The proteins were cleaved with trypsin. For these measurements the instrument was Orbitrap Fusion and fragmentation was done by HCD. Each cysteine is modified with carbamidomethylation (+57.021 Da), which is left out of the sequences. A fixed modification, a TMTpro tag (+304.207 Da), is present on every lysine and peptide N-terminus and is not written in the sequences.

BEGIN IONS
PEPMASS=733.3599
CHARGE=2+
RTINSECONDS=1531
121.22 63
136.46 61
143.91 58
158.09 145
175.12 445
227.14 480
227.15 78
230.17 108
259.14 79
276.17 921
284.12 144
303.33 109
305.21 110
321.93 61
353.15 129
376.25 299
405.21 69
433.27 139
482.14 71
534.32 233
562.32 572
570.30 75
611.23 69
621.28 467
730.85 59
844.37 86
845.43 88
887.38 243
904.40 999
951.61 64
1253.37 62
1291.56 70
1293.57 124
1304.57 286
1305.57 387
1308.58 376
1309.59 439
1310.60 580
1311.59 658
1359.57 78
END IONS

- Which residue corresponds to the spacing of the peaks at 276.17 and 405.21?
  For a gap of 129.04, the match is glutamate (E), with residue mass 129.04.

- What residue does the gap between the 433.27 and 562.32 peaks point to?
  Difference 129.05, in line with glutamate (E) (residue mass 129.04).

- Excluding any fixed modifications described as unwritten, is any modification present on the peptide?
  No reportable modification.

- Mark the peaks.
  {"y1 +R": 175.12, "y2 +T": 276.17, "y3 +E": 405.21, "y5 +SE": 621.28, "y8 +PGE": 904.40, "b1 +A": 376.25, "b2 +G": 433.27, "b3 +E": 562.32, "b6 +PGE": 845.43, "y1-NH3": 158.09, "y2-NH3": 259.14, "y8-NH3": 887.38, "a3": 534.32, "int(GEP)": 284.12, "tag ion": 305.21}

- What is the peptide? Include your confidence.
  AGEPGESEETR
ID confidence: confident, 99%

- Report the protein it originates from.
  Transcription initiation factor TFIID subunit 11 (Taf11, Q5U1X0), residues 12 to 22.

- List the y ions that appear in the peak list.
  y1, y2, y3, y5 and y8.

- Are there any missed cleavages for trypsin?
  No site was missed.